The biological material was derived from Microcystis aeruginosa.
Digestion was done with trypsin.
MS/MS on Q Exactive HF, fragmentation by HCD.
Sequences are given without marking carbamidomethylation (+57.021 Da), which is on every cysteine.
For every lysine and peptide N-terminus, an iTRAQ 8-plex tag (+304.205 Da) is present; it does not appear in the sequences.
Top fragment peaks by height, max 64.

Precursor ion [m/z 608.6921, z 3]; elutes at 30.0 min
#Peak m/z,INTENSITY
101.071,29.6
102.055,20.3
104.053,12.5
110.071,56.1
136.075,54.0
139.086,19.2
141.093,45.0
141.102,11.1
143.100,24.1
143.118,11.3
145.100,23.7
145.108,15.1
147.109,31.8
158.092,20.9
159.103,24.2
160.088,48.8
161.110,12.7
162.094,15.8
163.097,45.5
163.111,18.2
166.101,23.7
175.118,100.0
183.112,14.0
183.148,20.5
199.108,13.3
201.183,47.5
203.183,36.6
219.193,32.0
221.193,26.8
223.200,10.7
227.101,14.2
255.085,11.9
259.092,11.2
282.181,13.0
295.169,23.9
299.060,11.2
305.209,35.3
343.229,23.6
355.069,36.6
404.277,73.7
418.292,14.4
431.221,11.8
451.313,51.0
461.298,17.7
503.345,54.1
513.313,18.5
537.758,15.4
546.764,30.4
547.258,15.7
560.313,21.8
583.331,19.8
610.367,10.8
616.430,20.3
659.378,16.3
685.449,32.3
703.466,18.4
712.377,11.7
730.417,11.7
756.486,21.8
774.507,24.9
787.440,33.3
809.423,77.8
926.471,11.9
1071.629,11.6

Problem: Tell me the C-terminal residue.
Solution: Residue: arginine (R).

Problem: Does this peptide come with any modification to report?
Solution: No modifications to list.

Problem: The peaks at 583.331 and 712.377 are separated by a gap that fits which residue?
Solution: The spacing comes out at 129.046. That corresponds to glutamate (E), residue mass 129.043.

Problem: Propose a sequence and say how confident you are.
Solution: VVLSAIQPETVAHR
Posterior probability: 99%

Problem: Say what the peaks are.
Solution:
175.118	y1+
583.331	y5+
712.377	y6+
809.423	y7+
404.277	b1+
503.345	b2+
616.430	b3+
703.466	b4+
774.507	b5+
158.092	y1-NH3+
685.449	b4-H2O+
756.486	b5-H2O+
101.071	imm Q
102.055	imm E
110.071	imm H

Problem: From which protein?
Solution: Putative regulatory protein MAE_11840 (MAE_11840, B0JSW2), residues 63 to 76.

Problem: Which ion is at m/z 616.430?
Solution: m/z 616.430: b3+, the first 3 residues (VVL), charge 1+.